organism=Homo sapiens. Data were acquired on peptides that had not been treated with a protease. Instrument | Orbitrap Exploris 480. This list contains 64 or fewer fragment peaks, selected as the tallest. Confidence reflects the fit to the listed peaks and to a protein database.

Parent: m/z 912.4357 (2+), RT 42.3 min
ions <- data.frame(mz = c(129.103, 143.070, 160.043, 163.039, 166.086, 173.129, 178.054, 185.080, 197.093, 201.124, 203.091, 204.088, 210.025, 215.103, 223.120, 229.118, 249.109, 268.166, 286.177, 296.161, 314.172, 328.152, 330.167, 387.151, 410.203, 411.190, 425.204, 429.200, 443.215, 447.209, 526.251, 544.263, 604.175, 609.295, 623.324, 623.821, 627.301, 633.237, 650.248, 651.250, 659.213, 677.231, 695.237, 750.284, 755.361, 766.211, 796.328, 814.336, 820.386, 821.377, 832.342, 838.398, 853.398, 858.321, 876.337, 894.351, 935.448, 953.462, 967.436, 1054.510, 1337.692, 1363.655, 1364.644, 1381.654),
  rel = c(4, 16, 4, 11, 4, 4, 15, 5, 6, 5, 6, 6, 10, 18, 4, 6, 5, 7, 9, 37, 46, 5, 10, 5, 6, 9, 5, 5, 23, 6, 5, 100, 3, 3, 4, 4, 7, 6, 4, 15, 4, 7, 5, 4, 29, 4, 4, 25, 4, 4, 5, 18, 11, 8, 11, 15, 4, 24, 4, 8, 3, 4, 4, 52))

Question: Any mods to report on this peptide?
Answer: Yes. To be listed: acetylation on the N-terminus.

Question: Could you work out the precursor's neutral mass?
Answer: M = (m/z − 1.00728) × 2 = 1822.857 Da.

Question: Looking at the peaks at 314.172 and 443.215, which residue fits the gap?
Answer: It works out to 129.043, which fits glutamate (E) (residue mass 129.043).

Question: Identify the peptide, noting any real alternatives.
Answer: [Acetyl]-ATVEPETTPTPNPPTTE
Confidence in the match: 99%

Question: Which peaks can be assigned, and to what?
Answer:
* 249.11 = y2
* 447.21 = y4
* 544.26 = y5
* 755.36 = y7
* 953.46 = y9
* 1054.51 = y10
* 1381.65 = y13
* 215.10 = b2
* 314.17 = b3
* 443.22 = b4
* 429.20 = y4-H2O
* 526.25 = y5-H2O
* 838.40 = y8-H2O
* 935.45 = y9-H2O
* 197.09 = b2-H2O
* 296.16 = b3-H2O
* 425.20 = b4-H2O
* 853.40 = b8-H2O
* 286.18 = a3
* 173.13 = internal-TV-CO
* 201.12 = internal-TV
* 229.12 = internal-VE
* 328.15 = internal-PET
* 330.17 = internal-TVE
* 410.20 = internal-PTPN
* 627.30 = internal-PETTPT

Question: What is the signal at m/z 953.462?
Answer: m/z 953.462 is labelled y9, which refers to the last 9 residues (PTPNPPTTE), charge 1+.

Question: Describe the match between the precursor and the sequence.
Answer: The error is +5.3 ppm relative to the theoretical m/z of 912.4309.

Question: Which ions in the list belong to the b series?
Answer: b2, b3 and b4.